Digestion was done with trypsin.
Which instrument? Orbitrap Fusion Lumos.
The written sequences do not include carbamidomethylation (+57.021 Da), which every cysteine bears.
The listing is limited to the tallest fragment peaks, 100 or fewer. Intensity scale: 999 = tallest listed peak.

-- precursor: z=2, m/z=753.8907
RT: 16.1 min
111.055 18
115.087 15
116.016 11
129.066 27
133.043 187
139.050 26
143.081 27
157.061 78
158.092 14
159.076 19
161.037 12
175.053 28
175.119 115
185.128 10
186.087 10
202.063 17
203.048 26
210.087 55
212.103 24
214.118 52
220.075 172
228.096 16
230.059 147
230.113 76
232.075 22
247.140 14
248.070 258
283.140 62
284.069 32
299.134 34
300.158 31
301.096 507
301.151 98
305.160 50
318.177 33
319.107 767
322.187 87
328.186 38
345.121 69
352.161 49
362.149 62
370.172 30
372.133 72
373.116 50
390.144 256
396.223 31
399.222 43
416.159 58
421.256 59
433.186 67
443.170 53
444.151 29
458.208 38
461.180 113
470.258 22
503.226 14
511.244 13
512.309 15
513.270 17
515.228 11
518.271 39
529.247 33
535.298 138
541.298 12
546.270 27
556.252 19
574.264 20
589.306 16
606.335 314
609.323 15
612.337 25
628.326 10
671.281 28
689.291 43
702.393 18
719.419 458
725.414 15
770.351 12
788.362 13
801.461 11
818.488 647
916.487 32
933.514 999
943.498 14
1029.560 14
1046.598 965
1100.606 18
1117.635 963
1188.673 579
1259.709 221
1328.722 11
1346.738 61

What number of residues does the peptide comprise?
Residues: 14.

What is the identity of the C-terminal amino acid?
That is arginine (R).

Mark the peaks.
  175.119 y1 +R
  322.187 y2 +F
  421.256 y3 +V
  535.298 y4 +N
  606.335 y5 +A
  719.419 y6 +L
  818.488 y7 +V
  933.514 y8 +D
  1046.598 y9 +L
  1117.635 y10 +A
  1188.673 y11 +A
  1259.709 y12 +A
  1346.738 y13 +S
  248.070 b2 +CS
  319.107 b3 +A
  390.144 b4 +A
  461.180 b5 +A
  574.264 b6 +L
  689.291 b7 +D
  788.362 b8 +V
  158.092 y1-NH3
  305.160 y2-NH3
  518.271 y4-NH3
  589.306 y5-NH3
  702.393 y6-NH3
  801.461 y7-NH3
  916.487 y8-NH3
  1100.606 y10-NH3
  1328.722 y13-H2O
  230.059 b2-H2O
  301.096 b3-H2O
  372.133 b4-H2O
  443.170 b5-H2O
  556.252 b6-H2O
  671.281 b7-H2O
  770.351 b8-H2O
  133.043 a1
  220.075 a2
  362.149 a4
  433.186 a5
  546.270 a6
  115.087 internal AA-CO
  143.081 internal AA
  159.076 internal SA
  185.128 internal AL
  186.087 internal AN
  212.103 internal SAA-H2O
  214.118 internal NV
  230.113 internal SAA
  300.158 internal ALD
  301.151 internal SAAA
  328.186 internal LDV
  399.222 internal ALDV

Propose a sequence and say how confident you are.
CSAAALDVLANVFR (prob. 99%)

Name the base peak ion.
The m/z 933.514 peak is y8, meaning the last 8 residues (DVLANVFR), charge 1+.

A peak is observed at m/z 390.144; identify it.
The ion b4 accounts for m/z 390.144: the first 4 residues (CSAA), charge 1+.

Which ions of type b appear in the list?
b2, b3, b4, b5, b6, b7 and b8.

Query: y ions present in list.
y1, y2, y3, y4, y5, y6, y7, y8, y9, y10, y11, y12 and y13.